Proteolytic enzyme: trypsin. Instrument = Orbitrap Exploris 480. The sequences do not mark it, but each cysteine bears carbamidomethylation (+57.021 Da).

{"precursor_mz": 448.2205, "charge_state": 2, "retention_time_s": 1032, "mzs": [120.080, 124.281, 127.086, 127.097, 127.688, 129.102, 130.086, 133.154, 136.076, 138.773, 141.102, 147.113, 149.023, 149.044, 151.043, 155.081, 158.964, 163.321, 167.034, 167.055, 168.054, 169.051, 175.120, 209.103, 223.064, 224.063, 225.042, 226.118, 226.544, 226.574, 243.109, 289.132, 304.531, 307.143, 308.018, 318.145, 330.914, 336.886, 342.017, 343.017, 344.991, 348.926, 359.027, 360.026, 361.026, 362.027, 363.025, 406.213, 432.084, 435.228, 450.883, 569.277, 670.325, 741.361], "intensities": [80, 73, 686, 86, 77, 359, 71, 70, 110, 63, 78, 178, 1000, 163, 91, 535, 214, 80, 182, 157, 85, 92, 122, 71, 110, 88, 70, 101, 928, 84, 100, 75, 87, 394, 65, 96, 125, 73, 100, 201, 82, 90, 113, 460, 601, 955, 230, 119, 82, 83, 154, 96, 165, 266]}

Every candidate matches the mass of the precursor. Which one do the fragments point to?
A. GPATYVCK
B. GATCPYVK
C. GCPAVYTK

A.

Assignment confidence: 0.99
Peak assignments: 127.086: a2; 129.102: y1-H2O; 130.086: y1-NH3; 136.076: imm. Y; 147.113: y1; 155.081: b2; 226.118: b3; 289.132: y2-H2O; 307.143: y2; 406.213: y3; 569.277: y4; 670.325: y5; 741.361: y6